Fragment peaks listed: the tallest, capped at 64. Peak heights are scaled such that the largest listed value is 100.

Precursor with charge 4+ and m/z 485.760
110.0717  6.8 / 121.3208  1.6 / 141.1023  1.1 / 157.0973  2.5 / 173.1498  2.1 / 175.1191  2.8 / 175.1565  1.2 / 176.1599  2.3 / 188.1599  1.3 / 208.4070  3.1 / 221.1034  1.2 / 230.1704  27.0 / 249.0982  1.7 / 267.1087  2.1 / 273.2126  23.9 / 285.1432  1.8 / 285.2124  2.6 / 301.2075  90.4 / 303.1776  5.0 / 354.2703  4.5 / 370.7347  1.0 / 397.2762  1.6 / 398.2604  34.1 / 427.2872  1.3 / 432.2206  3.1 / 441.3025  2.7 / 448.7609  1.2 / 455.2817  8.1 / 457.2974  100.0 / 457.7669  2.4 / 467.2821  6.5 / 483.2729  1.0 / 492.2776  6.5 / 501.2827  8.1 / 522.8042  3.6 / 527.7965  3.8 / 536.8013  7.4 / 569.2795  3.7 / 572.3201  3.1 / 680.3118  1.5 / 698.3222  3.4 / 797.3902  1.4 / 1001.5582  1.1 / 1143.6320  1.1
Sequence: (+229.16)-RPASVSSSAAVEHEQR
Reliability: very strong, 99%
Mods: a TMT 6/10/11-plex tag on the N-terminus
Explained intensity: 23%
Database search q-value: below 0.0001
From protein: Interferon regulatory factor 2-binding protein 2 (IRF2BP2, Q7Z5L9)
Residues: 237-252
Neutral mass: 1939.011 Da
Residues the ladder does not order: R1-V5
Fragment annotation:
110.0717  6.8 (Imm-H) / 121.3208  1.6 (unassigned) / 141.1023  1.1 (unassigned) / 157.0973  2.5 (unassigned) / 173.1498  2.1 (unassigned) / 175.1191  2.8 (y1) / 175.1565  1.2 (unassigned) / 176.1599  2.3 (unassigned) / 188.1599  1.3 (unassigned) / 208.4070  3.1 (unassigned) / 221.1034  1.2 (unassigned) / 230.1704  27.0 (intact tag) / 249.0982  1.7 (unassigned) / 267.1087  2.1 (unassigned) / 273.2126  23.9 (unassigned) / 285.1432  1.8 (y4^2) / 285.2124  2.6 (unassigned) / 301.2075  90.4 (unassigned) / 303.1776  5.0 (y2) / 354.2703  4.5 (unassigned) / 370.7347  1.0 (b5^2) / 397.2762  1.6 (unassigned) / 398.2604  34.1 (unassigned) / 427.2872  1.3 (unassigned) / 432.2206  3.1 (y3) / 441.3025  2.7 (unassigned) / 448.7609  1.2 (b7-H2O^2) / 455.2817  8.1 (unassigned) / 457.2974  100.0 (unassigned) / 457.7669  2.4 (b7^2) / 467.2821  6.5 (unassigned) / 483.2729  1.0 (unassigned) / 492.2776  6.5 (b8-H2O^2) / 501.2827  8.1 (b8^2) / 522.8042  3.6 (unassigned) / 527.7965  3.8 (b9-H2O^2) / 536.8013  7.4 (b9^2) / 569.2795  3.7 (y4) / 572.3201  3.1 (b10^2) / 680.3118  1.5 (y5-H2O) / 698.3222  3.4 (y5) / 797.3902  1.4 (y6) / 1001.5582  1.1 (b8) / 1143.6320  1.1 (b10)

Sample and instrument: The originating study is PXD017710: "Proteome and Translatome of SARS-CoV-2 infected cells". In terms of species, the sample is from Homo sapiens. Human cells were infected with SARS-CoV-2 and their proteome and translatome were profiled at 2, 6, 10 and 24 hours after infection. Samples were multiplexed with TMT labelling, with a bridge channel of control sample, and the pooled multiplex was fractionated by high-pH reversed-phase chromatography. Methanol/chloroform precipitation, urea lysis, LysC/trypsin digestion, C18 SepPak desalting, TMT labelling, pooling, high-pH reversed-phase fractionation (8 fractions); Q Exactive HF. Sample conditions: run type: fraction series; material: cells; fraction: 7. Proteins were subjected to digestion with trypsin. How were the spectra acquired? On Q Exactive HF, using HCD.